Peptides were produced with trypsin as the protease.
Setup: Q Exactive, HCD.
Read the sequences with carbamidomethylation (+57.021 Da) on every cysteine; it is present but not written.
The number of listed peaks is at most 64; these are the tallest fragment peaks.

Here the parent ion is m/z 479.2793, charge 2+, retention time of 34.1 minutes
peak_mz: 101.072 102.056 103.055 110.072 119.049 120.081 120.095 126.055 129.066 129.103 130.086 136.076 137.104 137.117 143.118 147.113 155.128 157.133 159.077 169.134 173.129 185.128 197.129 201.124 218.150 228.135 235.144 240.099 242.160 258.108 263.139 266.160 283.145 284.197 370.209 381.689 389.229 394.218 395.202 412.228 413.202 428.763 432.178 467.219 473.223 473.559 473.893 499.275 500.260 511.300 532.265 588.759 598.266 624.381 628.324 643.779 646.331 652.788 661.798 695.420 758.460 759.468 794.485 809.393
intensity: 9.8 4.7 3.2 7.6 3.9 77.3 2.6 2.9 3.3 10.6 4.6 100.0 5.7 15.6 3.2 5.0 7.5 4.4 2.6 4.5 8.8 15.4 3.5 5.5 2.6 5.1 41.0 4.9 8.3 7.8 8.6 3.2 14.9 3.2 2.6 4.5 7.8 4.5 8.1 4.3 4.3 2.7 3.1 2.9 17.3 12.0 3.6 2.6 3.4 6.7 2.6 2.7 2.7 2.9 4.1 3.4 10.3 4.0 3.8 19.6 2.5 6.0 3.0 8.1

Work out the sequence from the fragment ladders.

Taking the precursor at m/z 479.2793 with its charge of 2+, we get a neutral mass of 956.544 Da.

y series, reading in from the C-terminus, initial value water plus a proton (19.018):
y1 155.128: +136.110 = K(+8.01)
y3 412.228: +257.100 = possibly A + W, or C(+57.02) + P, or E + Q (order not shown)
y4 511.300: +99.072 = V
y5 624.381: +113.081 = L/I
y6 695.420: +71.039 = A
y7 794.485: +99.065 = V
Gap between the last y ion and the whole peptide (MH+): 163.07 = Y

From these steps alone: YVALV[257.100]K[Label:13C(6)15N(2)]. I and L are not distinguished.

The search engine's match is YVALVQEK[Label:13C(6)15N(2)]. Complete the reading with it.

- QE: calculated 257.101, observed 257.100
Calculated mass 956.542 Da; observed 956.544 Da.

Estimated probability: 99%
Fragment matches: 155.128 y1; 412.228 y3; 511.300 y4; 624.381 y5; 695.420 y6; 794.485 y7; 263.139 b2; 137.117 y1-18; 266.160 y2-18; 394.218 y3-18; 395.202 y3-17; 389.229 y7-17^2+; 235.144 a2; 284.197 int(VAL); 101.072 imm. Q; 102.056 imm. E; 136.076 imm. Y